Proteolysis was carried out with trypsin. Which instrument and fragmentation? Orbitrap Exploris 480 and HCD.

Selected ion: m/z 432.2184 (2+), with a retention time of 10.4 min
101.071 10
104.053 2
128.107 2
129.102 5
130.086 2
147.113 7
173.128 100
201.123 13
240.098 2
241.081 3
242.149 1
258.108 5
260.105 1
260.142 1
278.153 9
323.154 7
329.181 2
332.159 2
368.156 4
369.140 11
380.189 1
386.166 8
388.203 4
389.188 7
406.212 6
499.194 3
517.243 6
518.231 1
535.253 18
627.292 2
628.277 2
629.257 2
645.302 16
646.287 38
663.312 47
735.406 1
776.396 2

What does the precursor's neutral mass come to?
Using (m/z − 1.00728) × 2, the mass is 862.422 Da.

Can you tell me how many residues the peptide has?
Residues: 7.

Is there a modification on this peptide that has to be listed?
No.

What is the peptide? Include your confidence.
  SLQEQMK (very strong, 99%)

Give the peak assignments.
imm Q at 101.071, imm M at 104.053, y1-H2O at 129.102, y1-NH3 at 130.086, y1 at 147.113, a2 at 173.128, b2 at 201.123, int. QE-H2O at 240.098, int. LQ at 242.149, int. QE at 258.108, int. QM at 260.105, y2-H2O at 260.142, y2 at 278.153, y5-H2O(2+) at 323.154, b3 at 329.181, y5(2+) at 332.159, int. QEQ-H2O at 368.156, y6-NH3(2+) at 380.189, int. QEQ at 386.166, y3-H2O at 388.203, y3-NH3 at 389.188, y3 at 406.212, y4-H2O at 517.243, y4-NH3 at 518.231, y4 at 535.253, y5-H2O at 645.302, y5-NH3 at 646.287, y5 at 663.312, y6 at 776.396